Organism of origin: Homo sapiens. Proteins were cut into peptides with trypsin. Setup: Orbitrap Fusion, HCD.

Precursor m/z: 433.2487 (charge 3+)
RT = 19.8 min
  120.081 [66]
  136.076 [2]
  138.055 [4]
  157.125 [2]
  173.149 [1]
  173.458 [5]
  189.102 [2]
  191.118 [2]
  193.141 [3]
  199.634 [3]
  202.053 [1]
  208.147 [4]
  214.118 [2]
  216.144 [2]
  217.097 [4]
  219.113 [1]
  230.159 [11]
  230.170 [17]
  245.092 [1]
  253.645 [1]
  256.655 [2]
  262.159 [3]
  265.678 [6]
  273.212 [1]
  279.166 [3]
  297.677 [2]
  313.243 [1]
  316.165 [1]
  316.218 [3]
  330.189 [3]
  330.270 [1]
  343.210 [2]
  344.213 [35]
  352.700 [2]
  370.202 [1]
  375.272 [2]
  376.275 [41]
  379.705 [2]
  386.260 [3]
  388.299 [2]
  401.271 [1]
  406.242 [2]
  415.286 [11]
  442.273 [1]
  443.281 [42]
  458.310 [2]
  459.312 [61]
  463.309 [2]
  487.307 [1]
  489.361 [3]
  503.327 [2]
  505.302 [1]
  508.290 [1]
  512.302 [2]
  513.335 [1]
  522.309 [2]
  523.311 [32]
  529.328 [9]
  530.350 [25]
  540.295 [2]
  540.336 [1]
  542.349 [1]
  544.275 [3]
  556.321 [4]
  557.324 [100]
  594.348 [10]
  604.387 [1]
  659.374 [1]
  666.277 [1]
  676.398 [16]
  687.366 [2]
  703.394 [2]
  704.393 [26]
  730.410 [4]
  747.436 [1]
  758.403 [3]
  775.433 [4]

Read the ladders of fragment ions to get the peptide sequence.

The 3+ precursor at m/z 433.2487 corresponds to a neutral mass of 1296.724 Da.

y ladder from the C-terminus, baseline water + proton = 19.018:
y1 376.275: +357.257 = K(+229.16)
y2 523.311: +147.036 = M(+15.99)
y3 594.348: +71.037 = A
From: last y ion; to: whole peptide (MH+); difference: 703.38 = a stretch of undetermined residues

Stepping through the b ions from the N-terminus, beginning from a proton (1.007):
b1 344.213: +343.206 = N with the terminal +229.16
b2 443.281: +99.068 = V
b3 557.324: +114.043 = N
b4 704.393: +147.069 = F
b5 775.433: +71.040 = A
From the last b ion to the whole peptide (MH+, less water): 504.29 = a gap that fits K(+229.16) + M(+15.99) (order open)

We match the spectrum to [TMT6plex]-NVNFAM[Oxidation]K[TMT6plex], calculated mass 1296.727 Da.

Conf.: secure
Annotated peaks:
376.275 y1
523.311 y2
262.159 y2^2
594.348 y3
297.677 y3^2
344.213 b1
443.281 b2
557.324 b3
704.393 b4
775.433 b5
459.312 y2-CH4SO
505.302 y2-H2O
230.159 y2-CH4SO^2
253.645 y2-NH3^2
530.350 y3-CH4SO
265.678 y3-CH4SO^2
540.295 b3-NH3
687.366 b4-NH3
758.403 b5-NH3
316.218 a1
415.286 a2
529.328 a3
676.398 a4
747.436 a5
191.118 internal-FA-CO
214.118 internal-VN
219.113 internal-FA
120.081 imm F
230.170 whole tag